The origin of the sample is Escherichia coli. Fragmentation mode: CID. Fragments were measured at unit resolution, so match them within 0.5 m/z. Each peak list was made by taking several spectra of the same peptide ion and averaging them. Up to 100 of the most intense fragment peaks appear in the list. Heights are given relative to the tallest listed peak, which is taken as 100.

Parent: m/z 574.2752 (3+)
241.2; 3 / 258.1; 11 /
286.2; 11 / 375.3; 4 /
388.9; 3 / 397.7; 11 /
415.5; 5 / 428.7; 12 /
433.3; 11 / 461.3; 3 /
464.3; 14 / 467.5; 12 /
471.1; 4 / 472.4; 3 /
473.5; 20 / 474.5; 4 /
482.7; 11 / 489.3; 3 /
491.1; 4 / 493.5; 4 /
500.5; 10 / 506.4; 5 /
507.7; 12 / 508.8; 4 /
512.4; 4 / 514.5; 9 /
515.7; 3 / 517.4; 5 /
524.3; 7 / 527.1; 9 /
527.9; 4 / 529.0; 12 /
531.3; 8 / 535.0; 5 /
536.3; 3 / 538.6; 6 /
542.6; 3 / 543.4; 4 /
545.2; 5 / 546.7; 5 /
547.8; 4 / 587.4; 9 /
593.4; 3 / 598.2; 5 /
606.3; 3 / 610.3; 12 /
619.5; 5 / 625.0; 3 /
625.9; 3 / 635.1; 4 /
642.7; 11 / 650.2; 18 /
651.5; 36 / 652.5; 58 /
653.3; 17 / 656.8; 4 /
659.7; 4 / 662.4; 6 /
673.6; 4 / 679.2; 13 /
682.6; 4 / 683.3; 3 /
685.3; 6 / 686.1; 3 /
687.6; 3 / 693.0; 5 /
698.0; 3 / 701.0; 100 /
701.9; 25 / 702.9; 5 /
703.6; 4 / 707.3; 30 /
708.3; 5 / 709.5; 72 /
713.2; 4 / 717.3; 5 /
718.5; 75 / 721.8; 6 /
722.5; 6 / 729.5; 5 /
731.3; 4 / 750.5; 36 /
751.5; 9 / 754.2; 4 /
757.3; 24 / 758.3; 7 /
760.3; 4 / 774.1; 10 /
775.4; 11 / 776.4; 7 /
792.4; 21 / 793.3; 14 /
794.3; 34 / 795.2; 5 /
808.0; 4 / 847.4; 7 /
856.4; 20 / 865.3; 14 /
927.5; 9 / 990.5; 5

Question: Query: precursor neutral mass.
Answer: 1719.804 Da, found by subtracting 1.00728 from the m/z and multiplying the difference by 3.

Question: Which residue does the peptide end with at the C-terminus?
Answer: Arginine [R].

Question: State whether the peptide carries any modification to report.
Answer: Yes, the peptide bears carbamidomethylation on C12.

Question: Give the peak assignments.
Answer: 650.2 is y(5), 707.3 is y(6) +G, 794.3 is y(7) +S, 397.7 is y(7)++, 865.3 is y(8) +A, 433.3 is y(8)++, 482.7 is y(9)++ +V, 718.5 is y(13)++, 610.3 is b(5), 757.3 is b(6) +F, 856.4 is b(7) +V, 428.7 is b(7)++, 927.5 is b(8) +A, 464.3 is b(8)++, 507.7 is b(9)++ +S, 709.5 is b(13)++, 774.1 is b(14)++ +E, 258.1 is a(2), 286.2 is b(2) or y(2)-H2O, 708.3 is y(6) isotope, 758.3 is b(6) isotope, 795.2 is y(7) isotope

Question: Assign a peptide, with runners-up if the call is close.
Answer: WVPQVFVASGDC[+57.0215]AER
Match probability: 99%

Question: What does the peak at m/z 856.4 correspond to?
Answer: The m/z 856.4 peak is b(7), meaning the first 7 residues (WVPQVFV), charge 1+.

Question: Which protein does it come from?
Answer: Disulfide bond formation protein B (dsbB, P0A6M2), residues 119 to 133.